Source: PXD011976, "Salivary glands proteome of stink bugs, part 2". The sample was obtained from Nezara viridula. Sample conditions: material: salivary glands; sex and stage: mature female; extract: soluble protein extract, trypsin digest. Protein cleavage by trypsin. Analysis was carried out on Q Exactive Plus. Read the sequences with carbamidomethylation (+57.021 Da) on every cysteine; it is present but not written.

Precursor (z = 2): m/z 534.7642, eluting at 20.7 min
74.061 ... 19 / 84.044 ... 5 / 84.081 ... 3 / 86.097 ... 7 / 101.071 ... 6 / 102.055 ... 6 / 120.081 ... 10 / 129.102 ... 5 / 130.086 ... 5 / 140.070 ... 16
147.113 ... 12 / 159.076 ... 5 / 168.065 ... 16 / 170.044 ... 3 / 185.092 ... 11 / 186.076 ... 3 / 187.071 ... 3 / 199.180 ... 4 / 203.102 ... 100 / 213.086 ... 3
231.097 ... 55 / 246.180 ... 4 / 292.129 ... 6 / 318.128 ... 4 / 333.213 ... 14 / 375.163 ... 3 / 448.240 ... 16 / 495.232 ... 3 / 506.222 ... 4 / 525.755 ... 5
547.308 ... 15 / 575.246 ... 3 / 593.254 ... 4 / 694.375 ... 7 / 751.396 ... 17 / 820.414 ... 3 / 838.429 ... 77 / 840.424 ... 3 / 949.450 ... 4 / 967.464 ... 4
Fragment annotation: 147.113 -> y1; 246.180 -> y2; 333.213 -> y3; 448.240 -> y4; 547.308 -> y5; 694.375 -> y6; 751.396 -> y7; 838.429 -> y8; 967.464 -> y9; 231.097 -> b2; 318.128 -> b3; 129.102 -> y1-H2O; 130.086 -> y1-NH3; 820.414 -> y8-H2O; 213.086 -> b2-H2O; 74.061 -> a1; 203.102 -> a2; 525.755 -> p-H2O(2+); 292.129 -> internal-SGF; 84.044 -> E-H2O immonium; 84.081 -> K-NH3 immonium; 102.055 -> E immonium; 120.081 -> F immonium
Peptide candidates:
* TESGFVDSVK	0.99
Mods: none
Molecular formula: C46H73N11O18
Theoretical neutral mass: 1067.5135 Da
Mass error: +0.3 ppm
Explained intensity: 80%
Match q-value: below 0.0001
Species: Nezara viridula
Neutral mass: 1067.514 Da
Stretches of unproven order: none